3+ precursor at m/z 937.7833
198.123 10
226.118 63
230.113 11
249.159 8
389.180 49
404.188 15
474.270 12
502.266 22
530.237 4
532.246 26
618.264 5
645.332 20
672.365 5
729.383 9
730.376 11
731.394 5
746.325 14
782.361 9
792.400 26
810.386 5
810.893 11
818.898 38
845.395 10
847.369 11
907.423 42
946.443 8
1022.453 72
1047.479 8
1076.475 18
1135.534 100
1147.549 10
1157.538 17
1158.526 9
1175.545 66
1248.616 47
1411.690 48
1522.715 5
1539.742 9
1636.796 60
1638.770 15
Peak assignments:
404.19 y3+ +NDR
532.25 y4+ +Q
645.33 y5+ +I
792.40 y6+ +F
907.42 y7+ +D
1022.45 y8+ +D
1135.53 y9+ +L
1248.62 y10+ +I
1411.69 y11+ +Y
1539.74 y12+ +Q
1636.80 y13+ +P
818.90 y13++
230.11 b3+ +GAT
746.33 b7+
847.37 b8+ +T
1076.48 b10+ +TQ
1175.55 b11+ +V
782.36 b14++ +PQY
1522.72 y12-NH3+
810.39 y13-NH3++
1157.54 b11-H2O+
1158.53 b11-NH3+
1147.55 a11+
198.12 internal-PQ-CO
226.12 internal-PQ
389.18 internal-PQY
502.27 internal-PQYI
730.38 internal-PQYILD
Best candidate: GATGC[Carbamidomethyl]GK[GG]TTQVPQYILDDFIQNDR
Reliability: firm, 99%
Also possible: none in contention
Calculated mass: 2810.3294 Da; Error: -0.5 ppm; Bond coverage: 15 of 23; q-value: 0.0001

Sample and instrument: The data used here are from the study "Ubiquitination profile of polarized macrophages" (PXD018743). Source species: Mus musculus. Digest: trypsin. Instrument: Q Exactive; fragmentation: HCD.